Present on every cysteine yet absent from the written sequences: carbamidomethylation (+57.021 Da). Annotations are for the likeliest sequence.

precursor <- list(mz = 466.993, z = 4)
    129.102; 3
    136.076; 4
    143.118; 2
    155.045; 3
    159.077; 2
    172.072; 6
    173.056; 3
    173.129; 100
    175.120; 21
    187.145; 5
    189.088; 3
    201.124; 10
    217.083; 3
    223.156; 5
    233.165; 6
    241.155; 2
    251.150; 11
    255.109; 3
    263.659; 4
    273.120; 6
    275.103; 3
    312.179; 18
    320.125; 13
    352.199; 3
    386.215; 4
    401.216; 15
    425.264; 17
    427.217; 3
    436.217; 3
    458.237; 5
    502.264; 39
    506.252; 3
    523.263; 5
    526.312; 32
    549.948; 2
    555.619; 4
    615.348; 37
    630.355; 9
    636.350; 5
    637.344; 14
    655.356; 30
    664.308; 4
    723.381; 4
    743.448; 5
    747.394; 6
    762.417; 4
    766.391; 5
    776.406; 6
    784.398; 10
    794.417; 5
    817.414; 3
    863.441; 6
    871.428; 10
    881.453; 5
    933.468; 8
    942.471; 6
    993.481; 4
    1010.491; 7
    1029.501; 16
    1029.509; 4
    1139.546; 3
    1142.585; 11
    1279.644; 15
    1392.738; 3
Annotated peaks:
m/z 159.077: SA internal
m/z 172.072: GN internal
m/z 173.129: a2
m/z 175.120: y1
m/z 189.088: SE-CO internal
m/z 201.124: b2
m/z 217.083: SE internal
m/z 223.156: LH-CO internal
m/z 251.150: LH internal
m/z 255.109: GNT-H2O internal
m/z 263.659: y4²⁺
m/z 273.120: GNT internal
m/z 312.179: y2
m/z 352.199: TLH internal
m/z 425.264: y3
m/z 427.217: y11³⁺
m/z 436.217: y7²⁺
m/z 506.252: y9-H2O²⁺
m/z 526.312: y4
m/z 555.619: y15³⁺
m/z 637.344: y5-H2O
m/z 655.356: y5
m/z 723.381: b7
m/z 747.394: y13²⁺
m/z 766.391: y6-H2O
m/z 784.398: y6
m/z 871.428: y7
m/z 942.471: y8
m/z 1029.501: y9
m/z 1142.585: y10
m/z 1279.644: y11
m/z 1392.738: y12
Interpretation: SLGNTLHLSASEETIHR
P(correct): 0.99
Mods: none
Elemental formula: C78H129N25O28
Calculated mass: 1863.9439 Da
Matched intensity: 63%
Cleavages seen: 14 of 16
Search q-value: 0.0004
Residues the ladder does not order: S1-L2, G3-N4

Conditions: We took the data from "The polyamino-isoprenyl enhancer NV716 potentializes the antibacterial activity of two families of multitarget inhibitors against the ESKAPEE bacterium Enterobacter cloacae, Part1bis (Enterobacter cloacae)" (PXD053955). Organism(s): Enterobacter cloacae. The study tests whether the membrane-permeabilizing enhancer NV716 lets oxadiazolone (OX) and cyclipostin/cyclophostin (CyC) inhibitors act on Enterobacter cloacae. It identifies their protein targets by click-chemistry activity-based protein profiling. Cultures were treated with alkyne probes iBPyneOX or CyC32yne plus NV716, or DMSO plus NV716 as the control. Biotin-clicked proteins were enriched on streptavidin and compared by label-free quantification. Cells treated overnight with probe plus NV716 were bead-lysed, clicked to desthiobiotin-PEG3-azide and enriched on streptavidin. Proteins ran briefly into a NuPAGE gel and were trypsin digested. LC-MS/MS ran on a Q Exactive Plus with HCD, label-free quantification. Sample details: strain: ATCC 23355; material: cell lysate; extract: streptavidin enrichment of click-labelled proteins. The digest was prepared with trypsin. Spectra were acquired on Q Exactive Plus. These are deconvoluted peaks, so an ion of higher charge, the precursor included, can appear at its 1+ m/z.